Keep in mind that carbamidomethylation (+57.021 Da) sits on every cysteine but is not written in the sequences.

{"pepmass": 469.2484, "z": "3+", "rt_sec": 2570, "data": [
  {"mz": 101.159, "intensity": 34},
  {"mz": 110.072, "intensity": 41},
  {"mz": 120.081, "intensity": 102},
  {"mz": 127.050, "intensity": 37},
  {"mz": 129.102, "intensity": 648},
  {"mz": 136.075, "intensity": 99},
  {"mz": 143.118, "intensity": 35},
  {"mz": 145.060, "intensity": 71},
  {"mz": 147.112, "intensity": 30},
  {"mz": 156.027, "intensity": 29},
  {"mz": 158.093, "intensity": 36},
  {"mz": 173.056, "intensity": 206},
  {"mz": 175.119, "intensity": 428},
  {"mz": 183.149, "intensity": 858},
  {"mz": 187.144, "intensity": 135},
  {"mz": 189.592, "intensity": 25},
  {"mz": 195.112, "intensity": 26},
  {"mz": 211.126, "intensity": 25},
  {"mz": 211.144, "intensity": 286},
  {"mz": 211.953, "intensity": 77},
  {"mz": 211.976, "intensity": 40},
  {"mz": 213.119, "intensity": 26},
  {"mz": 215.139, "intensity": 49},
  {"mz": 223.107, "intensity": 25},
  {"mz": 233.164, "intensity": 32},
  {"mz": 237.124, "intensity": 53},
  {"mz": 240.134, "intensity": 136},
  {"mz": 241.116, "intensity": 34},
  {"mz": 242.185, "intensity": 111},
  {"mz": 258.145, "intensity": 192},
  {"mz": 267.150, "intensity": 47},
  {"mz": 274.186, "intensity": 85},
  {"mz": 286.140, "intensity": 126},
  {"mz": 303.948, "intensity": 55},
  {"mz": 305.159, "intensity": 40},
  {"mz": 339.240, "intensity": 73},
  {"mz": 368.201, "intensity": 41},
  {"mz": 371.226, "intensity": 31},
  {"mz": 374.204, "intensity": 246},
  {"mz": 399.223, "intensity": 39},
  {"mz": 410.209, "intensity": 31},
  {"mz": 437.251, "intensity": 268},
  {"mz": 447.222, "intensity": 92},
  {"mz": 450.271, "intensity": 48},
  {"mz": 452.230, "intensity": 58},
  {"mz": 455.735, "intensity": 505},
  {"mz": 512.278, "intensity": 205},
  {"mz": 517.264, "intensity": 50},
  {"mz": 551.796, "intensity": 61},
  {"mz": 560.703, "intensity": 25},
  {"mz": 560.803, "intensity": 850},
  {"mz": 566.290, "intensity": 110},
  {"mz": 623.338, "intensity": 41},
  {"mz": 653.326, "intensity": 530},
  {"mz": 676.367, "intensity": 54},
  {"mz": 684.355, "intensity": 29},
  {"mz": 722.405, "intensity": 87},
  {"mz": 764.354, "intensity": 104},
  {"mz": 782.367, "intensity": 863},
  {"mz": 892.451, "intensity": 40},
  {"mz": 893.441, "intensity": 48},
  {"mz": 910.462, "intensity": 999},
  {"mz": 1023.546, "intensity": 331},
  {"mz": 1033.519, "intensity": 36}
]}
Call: DGLPLKESEYVR 99%
Mods: none
Error: -1.1 ppm
Taxon: Mus musculus
Measured neutral mass: 1404.723 Da
Ion assignments: 136.075 = immonium Y; 145.060 = a2; 158.093 = y1-NH3; 173.056 = b2; 175.119 = y1; 183.149 = LP-CO internal; 211.144 = LP internal; 242.185 = LK internal; 258.145 = a3; 274.186 = y2; 286.140 = b3; 339.240 = PLK internal; 368.201 = b7-H2O++; 371.226 = LKE internal; 374.204 = y9+++; 437.251 = y3; 447.222 = y7-NH3++; 455.735 = y7++; 512.278 = y8++; 551.796 = y9-H2O++; 560.803 = y9++; 566.290 = y4; 653.326 = y5; 684.355 = PLKESE internal; 764.354 = y6-H2O; 782.367 = y6; 892.451 = y7-H2O; 893.441 = y7-NH3; 910.462 = y7; 1023.546 = y8

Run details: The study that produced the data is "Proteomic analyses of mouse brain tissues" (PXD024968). The sample is from Mus musculus. Proteolysis: trypsin. Tandem mass spectra were obtained on Q Exactive HF by means of HCD fragmentation.